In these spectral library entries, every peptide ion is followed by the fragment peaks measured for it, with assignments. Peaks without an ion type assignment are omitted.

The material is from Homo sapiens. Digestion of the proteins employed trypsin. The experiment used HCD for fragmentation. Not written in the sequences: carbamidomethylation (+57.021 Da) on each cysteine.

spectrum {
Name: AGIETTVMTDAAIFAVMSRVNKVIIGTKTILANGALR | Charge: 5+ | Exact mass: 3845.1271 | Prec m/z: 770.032
m/z           intensidad    asignación
-----------------------------------------
120.080       189           imm. F
173.128       302           internal TV-CO
201.123       164           internal TV
242.149       245           b3
343.197       157           a4
371.194       241           b4
530.304       88            y5
601.348       280           y6
714.424       197           y7
720.949       161           y14^2
752.444       171           y21^3
785.474       154           y22^3
785.815       258           y22^3+i
809.147       255           y23^3
827.509       88            y8
858.174       547           y24^3
858.509       999           y24^3+i
895.870       263           y25^3
919.547       300           y26^3
928.548       275           y9
943.218       159           y27^3
981.579       409           y28^3
1015.258      709           y29^3
1058.935      745           y30^3
1091.952      228           y31^3
1214.713      207           y12
}
Conf.: 0.99

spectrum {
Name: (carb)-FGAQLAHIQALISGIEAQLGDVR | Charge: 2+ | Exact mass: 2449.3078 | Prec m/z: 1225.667
m/z           intensidad    asignación
-----------------------------------------
110.072       83            imm. H
120.081       74            imm. F
175.119       183           y1
248.103       104           b2
257.125       93            internal GAQ
274.187       999           y2
319.140       212           b3
446.237       101           y4
447.197       194           b4
559.322       82            y5
560.282       291           b5
631.321       146           b6
740.387       77            a7
758.416       193           y7
768.379       397           b7
881.463       275           b8
887.461       191           y8
910.506       220           y17^2
1009.523      147           b9
1057.567      211           y10
1080.560      124           b10
1130.623      144           y22^2
1144.597      465           y11
1193.649      119           b11
1217.153      376           p-NH3^2
1257.681      239           y12
1306.731      105           b12
1370.767      180           y13
1441.800      221           y14
1552.837      77            y15-NH3
1569.862      403           y15
1682.946      212           y16
1820.013      146           y17
1891.048      72            y18
}
Conf.: 0.99

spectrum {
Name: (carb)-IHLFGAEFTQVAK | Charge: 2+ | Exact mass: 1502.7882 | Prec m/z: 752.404
m/z           intensidad    asignación
-----------------------------------------
101.071       175           imm. Q
110.072       668           imm. H
120.081       295           imm. F
129.102       271           a1
130.087       98            y1-NH3
147.113       202           y1
218.151       111           y2
223.156       203           internal HL-CO
251.150       481           internal HL
294.156       999           b2
407.240       363           b3
546.323       86            y5
674.358       166           y12^2
674.859       171           y12^2+i
950.496       316           y9
1097.564      550           y10
1210.650      279           y11
}
Conf.: 0.99

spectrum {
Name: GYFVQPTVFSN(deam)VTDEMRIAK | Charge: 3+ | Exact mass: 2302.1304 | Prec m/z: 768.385
m/z           intensidad    asignación
-----------------------------------------
120.081       999           imm. F
129.102       101           y1-H2O
136.076       205           imm. Y
147.113       120           y1
171.112       162           internal PT-CO
181.097       84            internal PT-H2O
185.128       87            internal IA
193.097       187           a2
199.107       101           internal PT
219.149       127           internal FV-CO
221.092       179           b2
247.144       83            internal FV
368.160       349           b3
706.348       79            y12^2
854.931       315           y15^2
909.955       134           y16-H2O^2
910.455       212           y16-NH3^2
963.494       127           y8
1062.558      129           y9
1177.587      102           y10
1264.615      141           y11
1411.697      105           y12
}
Conf.: 0.99

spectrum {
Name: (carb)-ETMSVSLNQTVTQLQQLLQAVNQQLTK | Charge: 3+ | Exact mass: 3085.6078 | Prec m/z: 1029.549
m/z           intensidad    asignación
-----------------------------------------
102.055       95            imm. E
104.053       94            imm. M
129.102       89            y1-H2O
130.086       99            y1-NH3
147.113       167           y1
173.056       395           b1
230.113       129           internal QT
242.150       151           internal QL
243.109       143           internal NQ
248.161       288           y2
256.093       379           b2-H2O
257.124       88            internal QQ
274.103       865           b2
302.117       282           internal TMS-H2O
320.128       88            internal TMS
361.245       233           y3
370.209       120           internal QLQ
377.149       102           a3
387.133       324           b3-H2O
405.144       398           b3
474.166       999           b4-H2O
489.303       218           y4
492.175       279           b4
573.234       612           b5-H2O
617.363       151           y5
660.265       263           b6-H2O
678.273       98            b6
714.378       101           y6-NH3
731.405       736           y6
773.349       101           b7-H2O
830.474       499           y7
901.511       622           y8
1012.546      206           y9-NH3
1142.655      429           y10
1255.742      177           y11
1383.798      123           y12
1511.858      98            y13
}
Conf.: 0.99